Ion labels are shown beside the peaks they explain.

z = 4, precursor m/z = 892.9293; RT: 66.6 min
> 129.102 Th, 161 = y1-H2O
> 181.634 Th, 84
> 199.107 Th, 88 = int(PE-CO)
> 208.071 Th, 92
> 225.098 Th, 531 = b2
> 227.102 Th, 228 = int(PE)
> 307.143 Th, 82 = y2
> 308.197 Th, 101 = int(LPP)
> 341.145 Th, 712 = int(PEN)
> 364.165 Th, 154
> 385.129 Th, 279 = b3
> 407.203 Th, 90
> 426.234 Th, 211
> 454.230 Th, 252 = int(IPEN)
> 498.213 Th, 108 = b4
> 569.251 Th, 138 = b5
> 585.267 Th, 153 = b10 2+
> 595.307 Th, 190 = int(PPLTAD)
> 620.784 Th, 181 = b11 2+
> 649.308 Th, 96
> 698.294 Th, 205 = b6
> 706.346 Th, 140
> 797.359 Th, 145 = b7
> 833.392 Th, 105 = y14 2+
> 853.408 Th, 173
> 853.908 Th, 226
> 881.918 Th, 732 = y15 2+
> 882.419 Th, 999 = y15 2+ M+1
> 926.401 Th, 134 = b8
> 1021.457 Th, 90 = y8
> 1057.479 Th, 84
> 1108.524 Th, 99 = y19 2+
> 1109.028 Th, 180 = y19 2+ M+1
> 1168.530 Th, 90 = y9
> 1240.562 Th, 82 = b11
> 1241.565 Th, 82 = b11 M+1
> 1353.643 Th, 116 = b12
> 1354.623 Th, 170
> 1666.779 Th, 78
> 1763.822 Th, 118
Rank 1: SHC(cam)IAEVEKDAIPENLPPLTADFAEDKD(cam)VC(cam)K (40%); or SHC(cam)IAEVEKDAIPENLPPLTADFAEDK(cam)DVC(cam)K (15%); or SHC(cam)IAEVEKDAIPENLPPLTADFAED(cam)KDVC(cam)K (10%); or SHC(cam)IAEVEKDAIPENLPPLTADFAE(cam)DKDVC(cam)K (5%); or none of these (30%)
The peaks do not settle the modification site.
Precursor neutral mass: 3567.688 Da

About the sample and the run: Sample species: Mus musculus. Sample conditions: material: keratinocytes; genotype: Cre-inducible TurboID-MAP3K1 transgenic. The proteins had been digested by trypsin. Fragmentation was carried out by HCD, with Orbitrap Eclipse as the instrument.